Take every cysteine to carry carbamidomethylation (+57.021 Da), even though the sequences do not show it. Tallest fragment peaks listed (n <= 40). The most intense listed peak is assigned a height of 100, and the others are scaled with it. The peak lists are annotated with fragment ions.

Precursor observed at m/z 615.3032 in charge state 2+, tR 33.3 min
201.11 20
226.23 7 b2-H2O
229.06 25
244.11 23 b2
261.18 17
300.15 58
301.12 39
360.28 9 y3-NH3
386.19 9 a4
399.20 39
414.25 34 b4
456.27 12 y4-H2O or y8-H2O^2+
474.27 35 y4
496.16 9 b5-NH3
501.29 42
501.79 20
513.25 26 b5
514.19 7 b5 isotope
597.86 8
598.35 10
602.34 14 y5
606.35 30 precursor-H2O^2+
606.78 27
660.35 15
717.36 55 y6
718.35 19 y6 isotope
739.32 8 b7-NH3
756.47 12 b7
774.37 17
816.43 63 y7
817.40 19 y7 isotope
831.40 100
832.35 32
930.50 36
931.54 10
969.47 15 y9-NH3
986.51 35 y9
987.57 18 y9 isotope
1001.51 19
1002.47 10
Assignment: NEGLVDQPETK
Certainty: 0.99
Formula: C51H84N14O21
Calculated mass: 1228.5935 Da
Error: -1.4 ppm
Matched intensity: 46%
Cleavages seen: 5 of 10
Protein match: Distal membrane arm assembly complex 2-like protein (AB1Y20_015969, A0AB34K2G3)
Organism: Prymnesium parvum
Order not shown by the fragments: N1-E2, G3-L4, P8-K11

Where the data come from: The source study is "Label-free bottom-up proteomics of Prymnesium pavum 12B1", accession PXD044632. Origin (species): Prymnesium parvum. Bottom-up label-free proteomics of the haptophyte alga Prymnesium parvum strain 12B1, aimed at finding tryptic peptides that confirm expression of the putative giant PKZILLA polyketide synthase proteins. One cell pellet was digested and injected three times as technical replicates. Experimental condition: strain: 12B1; material: lyophilized cell pellet; extract: tryptic peptides (urea/SDS lysate). Proteolysis: trypsin. Acquisition details: instrument Orbitrap Fusion, fragmentation CID. The fragment scans are low resolution (about ±0.5 m/z).